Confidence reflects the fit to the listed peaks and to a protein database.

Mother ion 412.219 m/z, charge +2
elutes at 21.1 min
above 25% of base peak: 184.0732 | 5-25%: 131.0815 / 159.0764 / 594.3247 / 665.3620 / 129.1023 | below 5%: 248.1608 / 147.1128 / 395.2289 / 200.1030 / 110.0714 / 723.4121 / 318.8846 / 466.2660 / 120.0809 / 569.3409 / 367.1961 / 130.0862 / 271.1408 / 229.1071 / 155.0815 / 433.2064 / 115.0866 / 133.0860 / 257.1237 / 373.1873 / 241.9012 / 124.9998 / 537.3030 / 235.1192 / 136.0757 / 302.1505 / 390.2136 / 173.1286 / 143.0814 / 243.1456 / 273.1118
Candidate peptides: {"SAAGAAFTK": "very strong"}
Modified residues: none | Monoisotopic mass: 822.4236 Da | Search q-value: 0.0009 | From protein: BPTF-associated chromatin complex component 1 (BACC1, Q8IXM2) | Taxon: Homo sapiens | Order not fixed by the main ion series: S1-A2
Assignments: 120.0809 is imm F | 129.1023 is y1-H2O | 130.0862 is y1-NH3 | 131.0815 is a2 | 147.1128 is y1 | 159.0764 is b2 | 200.1030 is internal AAG | 248.1608 is y2 | 271.1408 is internal AAGA | 395.2289 is y3 | 466.2660 is y4 | 537.3030 is y5 | 594.3247 is y6 | 665.3620 is y7

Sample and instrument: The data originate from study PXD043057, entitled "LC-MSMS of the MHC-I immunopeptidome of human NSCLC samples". The sample comes from Homo sapiens. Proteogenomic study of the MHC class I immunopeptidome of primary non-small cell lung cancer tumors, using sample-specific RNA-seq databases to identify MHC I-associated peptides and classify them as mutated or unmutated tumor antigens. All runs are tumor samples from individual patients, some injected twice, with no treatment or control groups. Sample conditions: material: lung tumor tissue; clinical group: non-small cell lung carcinoma; extract: MHC class I immunoprecipitation (W6/32), eluted peptides. Sample preparation did not include digestion with a protease. Recorded on orbitrap.